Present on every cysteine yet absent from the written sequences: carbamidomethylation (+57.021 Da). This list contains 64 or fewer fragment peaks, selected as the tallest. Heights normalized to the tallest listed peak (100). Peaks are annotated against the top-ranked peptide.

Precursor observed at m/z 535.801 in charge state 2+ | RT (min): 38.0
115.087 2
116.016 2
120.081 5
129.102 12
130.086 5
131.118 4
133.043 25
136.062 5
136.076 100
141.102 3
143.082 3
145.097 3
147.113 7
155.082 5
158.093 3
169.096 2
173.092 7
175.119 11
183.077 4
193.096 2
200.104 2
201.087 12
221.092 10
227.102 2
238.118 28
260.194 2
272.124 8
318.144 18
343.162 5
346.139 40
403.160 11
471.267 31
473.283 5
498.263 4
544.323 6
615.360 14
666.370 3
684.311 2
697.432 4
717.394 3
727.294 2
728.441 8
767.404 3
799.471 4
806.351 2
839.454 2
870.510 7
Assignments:
175.119 → y1
473.283 → y4
544.323 → y5
615.360 → y6
728.441 → y7
799.471 → y8
870.510 → y9
201.087 → b2
272.124 → b3
343.162 → b4
158.093 → y1-NH3
183.077 → b2-H2O
173.092 → a2
Peptide call: AEAALAAAQVR
Probability: 99%
Elemental formula: C45H79N15O15 | Intensity explained: 21% | Bonds covered: 7 of 10 | Stretches of unproven order: A1-E2, A8-V10

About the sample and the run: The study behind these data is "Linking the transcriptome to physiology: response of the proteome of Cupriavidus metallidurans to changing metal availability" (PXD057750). Source organism: Cupriavidus metallidurans CH34. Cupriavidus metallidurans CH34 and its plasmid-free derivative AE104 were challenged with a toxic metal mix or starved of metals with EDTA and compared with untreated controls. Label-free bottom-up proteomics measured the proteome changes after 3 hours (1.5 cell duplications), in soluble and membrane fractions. Sample conditions: medium: Tris-buffered mineral salt medium with sodium gluconate. Enzymatic digestion was performed using trypsin. Note that the data were acquired on Orbitrap Exploris 480 with HCD fragmentation.